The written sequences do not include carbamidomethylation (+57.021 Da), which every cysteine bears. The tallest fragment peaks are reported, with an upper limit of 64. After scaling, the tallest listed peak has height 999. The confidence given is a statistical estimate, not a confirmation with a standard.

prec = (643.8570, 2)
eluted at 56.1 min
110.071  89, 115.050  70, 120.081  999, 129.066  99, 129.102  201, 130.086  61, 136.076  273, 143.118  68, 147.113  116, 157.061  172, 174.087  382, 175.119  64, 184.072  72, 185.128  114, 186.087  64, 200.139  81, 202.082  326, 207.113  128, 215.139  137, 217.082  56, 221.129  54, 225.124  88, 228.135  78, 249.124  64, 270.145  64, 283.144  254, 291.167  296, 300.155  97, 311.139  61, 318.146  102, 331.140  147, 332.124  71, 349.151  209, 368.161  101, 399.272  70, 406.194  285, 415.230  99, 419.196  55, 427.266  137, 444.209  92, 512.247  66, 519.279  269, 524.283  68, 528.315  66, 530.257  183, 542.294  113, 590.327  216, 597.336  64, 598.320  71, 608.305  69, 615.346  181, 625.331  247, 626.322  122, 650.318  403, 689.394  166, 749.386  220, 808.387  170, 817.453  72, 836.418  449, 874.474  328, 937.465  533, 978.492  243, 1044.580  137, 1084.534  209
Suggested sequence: ELGLGQVATVSGR
Reliability: very high, 99%
Molecular formula: C54H95N17O19; Monoisotopic mass: 1285.6990 Da; Precursor error: +0.3 ppm; Share of listed intensity explained: 13%; Cleavages seen: 7 of 12; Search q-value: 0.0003; Measured neutral mass: 1285.699 Da
Explained peaks:
mz,ion
874.474,y9
590.327,y6
689.394,y7
1044.580,y11
215.139,a2
300.155,b3
225.124,b2-H2O
817.453,y8
598.320,b6
175.119,y1
Looks chimeric with: NSFTSVMIDGSK, charge 2, m/z 643.31; its peaks: y1 147.113, b2 202.082, y3 291.167, b3 349.151, y4 406.194, y5 519.279, y6 650.318, y7 749.386, y8 836.418, y9 937.465, y10 1084.534

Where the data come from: Proteins were digested with trypsin. Spectra were recorded on Orbitrap Exploris 480 using HCD fragmentation.